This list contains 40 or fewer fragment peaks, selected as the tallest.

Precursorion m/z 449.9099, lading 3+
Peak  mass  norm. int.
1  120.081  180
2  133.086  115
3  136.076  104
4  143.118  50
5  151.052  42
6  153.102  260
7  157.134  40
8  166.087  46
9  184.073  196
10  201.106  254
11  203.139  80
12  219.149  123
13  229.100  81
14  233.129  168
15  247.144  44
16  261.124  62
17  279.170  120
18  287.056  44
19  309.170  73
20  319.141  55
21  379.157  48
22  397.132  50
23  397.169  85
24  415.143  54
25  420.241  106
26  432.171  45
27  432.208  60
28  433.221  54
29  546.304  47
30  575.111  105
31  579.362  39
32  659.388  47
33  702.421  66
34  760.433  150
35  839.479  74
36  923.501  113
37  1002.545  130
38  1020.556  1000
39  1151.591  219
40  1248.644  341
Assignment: VPMPYTLKVHY (99%)
Mods: none; Elemental formula: C65H98N14O15S; Monoisotopic mass: 1346.7057 Da; Precursor mass error: +1.6 ppm; Bond coverage: 8 of 10; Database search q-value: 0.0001; Taxon: Homo sapiens; Observed mass: 1346.708 Da
Annotation: 319.14: y2 | 546.30: y4 | 659.39: y5 | 760.43: y6 | 923.50: y7 | 1020.56: y8 | 1151.59: y9 | 1248.64: y10 | 1002.55: y8-H2O | 201.11: internal PM-CO | 229.10: internal PM | 233.13: internal PY-CO | 261.12: internal PY | 702.42: internal PYTLKV | 136.08: immonium Y

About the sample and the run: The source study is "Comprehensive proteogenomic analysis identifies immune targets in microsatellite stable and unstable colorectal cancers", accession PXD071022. Sample species: Homo sapiens. Frozen tumour tissue was homogenised and lysed in CHAPS. MHC I complexes were immunoprecipitated with W6/32, eluted with acid and peptides desalted on C18 stage tips. Runs used a nanoLC Aurora 25 cm C18 column with a 106 min gradient on an Orbitrap Ascend in DDA mode. Sample conditions: material: primary tumor tissue (sigmoid colon); clinical group: colon adenocarcinoma; extract: HLA class I peptides (W6/32 immunoprecipitation). Enzyme: none (no digestion step). Note that the instrument was Orbitrap Ascend.